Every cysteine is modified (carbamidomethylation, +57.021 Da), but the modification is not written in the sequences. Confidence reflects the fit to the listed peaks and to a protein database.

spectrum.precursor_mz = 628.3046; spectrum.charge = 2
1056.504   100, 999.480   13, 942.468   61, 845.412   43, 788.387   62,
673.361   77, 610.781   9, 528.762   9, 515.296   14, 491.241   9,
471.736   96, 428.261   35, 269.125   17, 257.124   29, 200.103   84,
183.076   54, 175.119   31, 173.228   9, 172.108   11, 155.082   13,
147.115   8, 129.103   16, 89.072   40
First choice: AQGGPGN[Deamidated]GTSPGVR [secure]
Modified residues: deamidation on N7
Molecular formula: C50H82N18O20
Matched intensity: 90%
Bond coverage: 9 of 13
Measured neutral mass: 1254.595 Da
Identified fragments:
mz,ion
155.082,int. GP
172.108,a2
175.119,y1
183.076,b2-NH3
200.103,b2
257.124,b3
269.125,int. GGPG
428.261,y4
471.736,y10²⁺
491.241,y11-H2O²⁺
515.296,y5
528.762,y12²⁺
673.361,y7
788.387,y8
845.412,y9
942.468,y10
999.480,y11
1056.504,y12

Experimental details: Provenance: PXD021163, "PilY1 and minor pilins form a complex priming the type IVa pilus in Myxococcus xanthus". The sample was obtained from Myxococcus xanthus DK 1622. The sample was digested using trypsin. Spectrometer: Q Exactive.